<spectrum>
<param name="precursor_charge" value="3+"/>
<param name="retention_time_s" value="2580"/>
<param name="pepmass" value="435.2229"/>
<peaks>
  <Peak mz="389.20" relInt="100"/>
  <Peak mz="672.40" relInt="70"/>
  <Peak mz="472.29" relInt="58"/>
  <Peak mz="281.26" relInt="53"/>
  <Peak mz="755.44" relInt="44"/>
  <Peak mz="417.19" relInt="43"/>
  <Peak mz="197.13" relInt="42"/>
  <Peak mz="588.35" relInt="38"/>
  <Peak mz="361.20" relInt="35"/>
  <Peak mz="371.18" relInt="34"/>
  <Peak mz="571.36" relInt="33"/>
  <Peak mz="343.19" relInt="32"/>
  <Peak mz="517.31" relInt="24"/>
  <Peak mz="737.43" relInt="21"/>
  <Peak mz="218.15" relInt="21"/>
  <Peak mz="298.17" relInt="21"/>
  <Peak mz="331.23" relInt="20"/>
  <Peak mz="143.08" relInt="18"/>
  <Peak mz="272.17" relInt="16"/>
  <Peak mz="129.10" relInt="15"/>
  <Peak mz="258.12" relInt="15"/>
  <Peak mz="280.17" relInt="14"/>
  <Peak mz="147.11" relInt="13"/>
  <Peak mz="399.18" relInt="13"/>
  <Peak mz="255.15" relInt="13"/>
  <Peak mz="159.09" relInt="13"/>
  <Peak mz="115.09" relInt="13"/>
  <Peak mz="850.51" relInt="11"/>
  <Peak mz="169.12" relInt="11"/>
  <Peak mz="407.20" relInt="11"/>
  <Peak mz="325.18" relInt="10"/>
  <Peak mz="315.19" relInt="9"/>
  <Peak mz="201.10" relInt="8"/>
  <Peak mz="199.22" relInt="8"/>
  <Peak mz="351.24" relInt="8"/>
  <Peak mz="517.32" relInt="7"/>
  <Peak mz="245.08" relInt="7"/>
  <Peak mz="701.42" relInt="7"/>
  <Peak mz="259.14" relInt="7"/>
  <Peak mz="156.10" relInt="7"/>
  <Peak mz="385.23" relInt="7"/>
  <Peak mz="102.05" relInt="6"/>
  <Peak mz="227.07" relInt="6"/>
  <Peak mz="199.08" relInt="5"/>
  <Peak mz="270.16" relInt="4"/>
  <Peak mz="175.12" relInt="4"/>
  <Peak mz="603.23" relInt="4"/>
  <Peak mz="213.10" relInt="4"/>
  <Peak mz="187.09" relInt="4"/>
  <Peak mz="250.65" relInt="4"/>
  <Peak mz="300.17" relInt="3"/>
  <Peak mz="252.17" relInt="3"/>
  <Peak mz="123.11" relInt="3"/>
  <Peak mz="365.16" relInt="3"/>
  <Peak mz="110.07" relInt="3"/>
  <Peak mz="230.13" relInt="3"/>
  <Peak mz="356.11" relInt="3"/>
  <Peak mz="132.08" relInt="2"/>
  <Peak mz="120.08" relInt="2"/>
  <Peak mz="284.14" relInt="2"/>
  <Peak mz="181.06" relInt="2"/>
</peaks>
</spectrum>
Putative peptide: AAEDESLAWLAK (very strong, 99%)
Molecular formula: C58H90N14O20 | Precursor error: +1.0 ppm | Intensity explained: 18% | Bonds covered: 7 of 11 | Measured neutral mass: 1302.647 Da
Peaks accounted for: 102.05 E immonium; 115.09 a2; 129.10 y1-H2O; 143.08 b2; 147.11 y1; 159.09 W immonium; 218.15 y2; 250.65 y4-NH3^2; 331.23 y3; 517.32 y4; 588.35 y5; 603.23 b6; 701.42 y6

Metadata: Peptides were produced with trypsin as the protease.